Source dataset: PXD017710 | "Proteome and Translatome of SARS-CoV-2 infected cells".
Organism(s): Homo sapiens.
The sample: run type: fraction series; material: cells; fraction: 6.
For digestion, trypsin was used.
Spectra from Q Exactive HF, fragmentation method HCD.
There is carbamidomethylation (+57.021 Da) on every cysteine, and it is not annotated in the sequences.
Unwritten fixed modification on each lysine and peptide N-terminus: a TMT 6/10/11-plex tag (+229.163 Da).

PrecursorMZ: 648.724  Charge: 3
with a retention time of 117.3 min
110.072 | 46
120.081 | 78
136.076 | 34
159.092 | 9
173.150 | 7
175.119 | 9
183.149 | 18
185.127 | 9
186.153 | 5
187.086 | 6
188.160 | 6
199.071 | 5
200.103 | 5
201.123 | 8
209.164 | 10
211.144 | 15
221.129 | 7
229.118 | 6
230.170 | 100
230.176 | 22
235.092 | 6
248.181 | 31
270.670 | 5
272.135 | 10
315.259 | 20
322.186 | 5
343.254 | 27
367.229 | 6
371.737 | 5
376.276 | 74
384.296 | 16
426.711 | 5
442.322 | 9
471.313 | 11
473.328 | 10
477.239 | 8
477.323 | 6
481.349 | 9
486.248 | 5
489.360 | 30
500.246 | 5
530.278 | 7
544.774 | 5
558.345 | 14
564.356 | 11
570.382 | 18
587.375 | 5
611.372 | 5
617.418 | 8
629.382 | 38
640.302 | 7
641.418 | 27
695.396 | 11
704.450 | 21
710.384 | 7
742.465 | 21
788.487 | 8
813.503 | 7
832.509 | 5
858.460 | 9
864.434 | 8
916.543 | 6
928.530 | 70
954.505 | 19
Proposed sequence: IQSALADIAQSQLK
Estimated confidence: confident
PTMs: only the fixed ones
Elemental formula: C80[13C]8H152N20[15N]2O26
Theoretical neutral mass: 1943.1457 Da
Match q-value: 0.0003
Protein match: Mediator of RNA polymerase II transcription subunit 21 (MED21, Q13503)
Protein positions: 118-131
Organism: Homo sapiens
Residues whose order the peaks leave open: I8-A9
Assigned peaks:
110.072 | 46 (none)
120.081 | 78 (none)
136.076 | 34 (none)
159.092 | 9 (none)
173.150 | 7 (none)
175.119 | 9 (none)
183.149 | 18 (none)
185.127 | 9 (none)
186.153 | 5 (none)
187.086 | 6 (none)
188.160 | 6 (none)
199.071 | 5 (none)
200.103 | 5 (none)
201.123 | 8 (none)
209.164 | 10 (none)
211.144 | 15 (none)
221.129 | 7 (none)
229.118 | 6 (none)
230.170 | 100 (tag ion)
230.176 | 22 (none)
235.092 | 6 (none)
248.181 | 31 (none)
270.670 | 5 (none)
272.135 | 10 (none)
315.259 | 20 (a1)
322.186 | 5 (none)
343.254 | 27 (b1)
367.229 | 6 (none)
371.737 | 5 (none)
376.276 | 74 (y1)
384.296 | 16 (none)
426.711 | 5 (none)
442.322 | 9 (none)
471.313 | 11 (b2)
473.328 | 10 (none)
477.239 | 8 (none)
477.323 | 6 (none)
481.349 | 9 (none)
486.248 | 5 (none)
489.360 | 30 (y2)
500.246 | 5 (none)
530.278 | 7 (none)
544.774 | 5 (none)
558.345 | 14 (b3)
564.356 | 11 (none)
570.382 | 18 (none)
587.375 | 5 (none)
611.372 | 5 (b4-18)
617.418 | 8 (y3)
629.382 | 38 (b4)
640.302 | 7 (none)
641.418 | 27 (none)
695.396 | 11 (none)
704.450 | 21 (y4)
710.384 | 7 (none)
742.465 | 21 (b5)
788.487 | 8 (none)
813.503 | 7 (b6)
832.509 | 5 (y5)
858.460 | 9 (none)
864.434 | 8 (none)
916.543 | 6 (none)
928.530 | 70 (b7)
954.505 | 19 (none)